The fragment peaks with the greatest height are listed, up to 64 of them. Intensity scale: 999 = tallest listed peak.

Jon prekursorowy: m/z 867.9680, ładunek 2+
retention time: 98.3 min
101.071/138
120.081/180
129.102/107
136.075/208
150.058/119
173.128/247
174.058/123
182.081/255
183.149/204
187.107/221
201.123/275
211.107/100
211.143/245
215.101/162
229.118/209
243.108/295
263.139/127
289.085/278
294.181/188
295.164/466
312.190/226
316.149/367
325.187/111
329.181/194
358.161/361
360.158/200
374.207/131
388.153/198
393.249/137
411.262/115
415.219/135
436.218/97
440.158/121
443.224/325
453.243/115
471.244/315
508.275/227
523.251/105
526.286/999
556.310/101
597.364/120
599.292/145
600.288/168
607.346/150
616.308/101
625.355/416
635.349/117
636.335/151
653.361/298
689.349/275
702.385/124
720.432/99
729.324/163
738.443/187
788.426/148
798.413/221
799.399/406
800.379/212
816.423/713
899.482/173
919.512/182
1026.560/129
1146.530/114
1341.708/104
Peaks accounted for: 182.081 [y1 +Y] | 295.164 [y2 +L] | 919.512 [y8] | 201.123 [b2 +SI] | 329.181 [b3 +Q] | 443.224 [b4 +N] | 653.361 [b6 +PL] | 816.423 [b7 +Y] | 1026.560 [b9 +PI] | 1341.708 [b12 +TVD] | 523.251 [b5-NH3] | 635.349 [b6-H2O] | 636.335 [b6-NH3] | 798.413 [b7-H2O] | 799.399 [b7-NH3] | 173.128 [a2] | 788.426 [a7] | 294.181 [int PIT-H2O] | 312.190 [int PIT] | 316.149 [int TVD] | 325.187 [int NPL] | 374.207 [int PLY] | 411.262 [int PITV] | 415.219 [int TVDV] | 453.243 [int IQNP] | 526.286 [int PITVD] | 625.355 [int PITVDV] | 101.071 [immonium Q] | 136.075 [immonium Y]
First choice: SIQNPLYPITVDVLY, very high, 99%
Formula: C82H127N17O24 | Calculated mass: 1733.9240 Da | Error: -1.5 ppm | Matched intensity: 55% | Bonds covered: 9 of 14 | Protein: Heterogeneous nuclear ribonucleoprotein L-like (HNRNPLL, Q8WVV9) | Order taken from the database: S1-I2, P5-L6, P8-I9, T10-D12

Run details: The sample was obtained from Homo sapiens. Digestion of the proteins employed chymotrypsin. MS2 spectra: HCD, acquired on Q Exactive Plus.